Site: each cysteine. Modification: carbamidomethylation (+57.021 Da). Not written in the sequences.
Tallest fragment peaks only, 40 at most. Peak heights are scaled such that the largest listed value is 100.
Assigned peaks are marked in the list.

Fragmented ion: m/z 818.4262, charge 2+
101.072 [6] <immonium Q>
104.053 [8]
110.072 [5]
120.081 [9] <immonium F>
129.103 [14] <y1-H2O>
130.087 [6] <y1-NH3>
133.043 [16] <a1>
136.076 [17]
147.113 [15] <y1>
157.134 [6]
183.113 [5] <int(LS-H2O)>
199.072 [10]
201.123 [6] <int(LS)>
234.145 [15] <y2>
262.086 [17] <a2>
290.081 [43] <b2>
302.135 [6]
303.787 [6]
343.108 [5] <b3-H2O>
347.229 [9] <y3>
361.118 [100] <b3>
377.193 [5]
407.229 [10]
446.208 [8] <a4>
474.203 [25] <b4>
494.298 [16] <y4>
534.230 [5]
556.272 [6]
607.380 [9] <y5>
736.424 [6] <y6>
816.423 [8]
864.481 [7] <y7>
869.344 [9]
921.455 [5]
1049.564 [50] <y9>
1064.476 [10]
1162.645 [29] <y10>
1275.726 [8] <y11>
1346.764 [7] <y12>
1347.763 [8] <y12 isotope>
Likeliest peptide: CEALLGQQELFLSK
Conf.: 99%
Alternatives: -
Mods: only the fixed ones | Molecular formula: C72H118N18O23S | Monoisotopic mass: 1634.8338 Da | Precursor error: +2.5 ppm | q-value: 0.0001 | Measured neutral mass: 1634.838 Da | Specificity: one end was not made by the enzyme | Order not fixed by the main ion series: C1-E2, G6-Q7

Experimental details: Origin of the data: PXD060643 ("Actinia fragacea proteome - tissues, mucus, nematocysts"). This one is from Actinia fragacea. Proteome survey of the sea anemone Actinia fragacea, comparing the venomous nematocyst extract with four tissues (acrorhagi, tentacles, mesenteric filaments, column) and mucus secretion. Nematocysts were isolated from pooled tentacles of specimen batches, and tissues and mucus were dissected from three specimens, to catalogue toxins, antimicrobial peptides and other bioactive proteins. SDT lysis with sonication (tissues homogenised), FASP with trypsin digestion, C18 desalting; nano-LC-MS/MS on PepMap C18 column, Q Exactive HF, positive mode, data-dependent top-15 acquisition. Recorded for this sample: extract: SDT buffer protein extract, trypsin digest. Proteolytic enzyme: trypsin. Recorded with HCD fragmentation (instrument: Q Exactive HF).